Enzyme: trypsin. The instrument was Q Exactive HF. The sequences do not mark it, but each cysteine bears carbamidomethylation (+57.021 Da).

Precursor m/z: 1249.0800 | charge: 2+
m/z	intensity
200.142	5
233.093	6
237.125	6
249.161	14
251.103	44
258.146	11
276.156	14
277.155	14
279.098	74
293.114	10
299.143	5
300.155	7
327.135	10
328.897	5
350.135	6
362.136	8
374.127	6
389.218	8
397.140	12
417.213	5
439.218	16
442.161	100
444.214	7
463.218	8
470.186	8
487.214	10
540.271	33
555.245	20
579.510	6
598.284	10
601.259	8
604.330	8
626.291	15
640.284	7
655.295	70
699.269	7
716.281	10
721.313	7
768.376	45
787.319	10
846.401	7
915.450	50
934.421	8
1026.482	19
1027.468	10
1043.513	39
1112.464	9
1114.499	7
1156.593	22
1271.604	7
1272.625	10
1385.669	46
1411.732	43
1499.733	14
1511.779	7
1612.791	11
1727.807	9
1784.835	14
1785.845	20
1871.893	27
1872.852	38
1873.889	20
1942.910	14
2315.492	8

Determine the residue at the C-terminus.
K = lysine.

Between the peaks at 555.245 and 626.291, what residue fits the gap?
Here the gap is 71.046, a match for alanine (A) with its residue mass of 71.037.

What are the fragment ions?
internal YL-CO 249.161 | a2 251.103 | y2-H2O 258.146 | y2 276.156 | internal YL 277.155 | b2 279.098 | internal YE 293.114 | internal YY 327.135 | internal IQF 389.218 | y3 439.218 | b3 442.161 | y4 540.271 | b4 555.245 | b5 626.291 | y5 655.295 | y6 768.376 | y7 915.450 | y8-NH3 1026.482 | y8 1043.513 | y9 1156.593 | y10 1271.604 | y11 1385.669 | y13 1612.791 | y14 1727.807 | y15 1784.835 | y15 M+1 1785.845 | y16 1871.893 | y17 1942.910

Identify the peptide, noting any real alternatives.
{"DYYLASGDNINDIQFIDTYEK": "99%"}

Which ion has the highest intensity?
The peak at m/z 442.161 is assigned to b3, which represents the first 3 residues (DYY), charge 1+.

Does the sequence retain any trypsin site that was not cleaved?
No missed cleavages.

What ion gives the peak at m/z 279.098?
m/z 279.098 is due to b2, that is, the first 2 residues (DY), charge 1+.

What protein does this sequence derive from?
Arylphorin (LOC113516268, Q24995), residues 319 to 339.